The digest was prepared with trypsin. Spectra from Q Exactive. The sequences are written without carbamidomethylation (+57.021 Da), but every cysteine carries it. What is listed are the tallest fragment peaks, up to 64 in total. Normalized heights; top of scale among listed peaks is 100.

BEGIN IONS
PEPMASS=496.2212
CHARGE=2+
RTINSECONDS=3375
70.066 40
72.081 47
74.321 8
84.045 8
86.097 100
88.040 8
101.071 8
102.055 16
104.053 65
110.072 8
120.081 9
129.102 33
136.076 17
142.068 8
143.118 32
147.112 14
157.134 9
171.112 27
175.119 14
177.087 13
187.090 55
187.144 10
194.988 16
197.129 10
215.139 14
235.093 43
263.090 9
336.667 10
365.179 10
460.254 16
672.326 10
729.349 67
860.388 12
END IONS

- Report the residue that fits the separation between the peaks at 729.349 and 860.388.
  The peaks are 131.039 apart, matching methionine (M) with residue mass 131.040.

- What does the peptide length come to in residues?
  Length: 9 residues.

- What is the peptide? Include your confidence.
  MMGPDGVER, probability 99%

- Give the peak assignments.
  y1 = 175.119, y4 = 460.254, y6 = 672.326, y6 2+ = 336.667, y7 = 729.349, y7 2+ = 365.179, y8 = 860.388, b2 = 263.090, a2 = 235.093, imm(P) = 70.066, imm(V) = 72.081, imm(E-H2O) = 84.045, imm(D) = 88.040, imm(E) = 102.055, imm(M) = 104.053

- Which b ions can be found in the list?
  b2.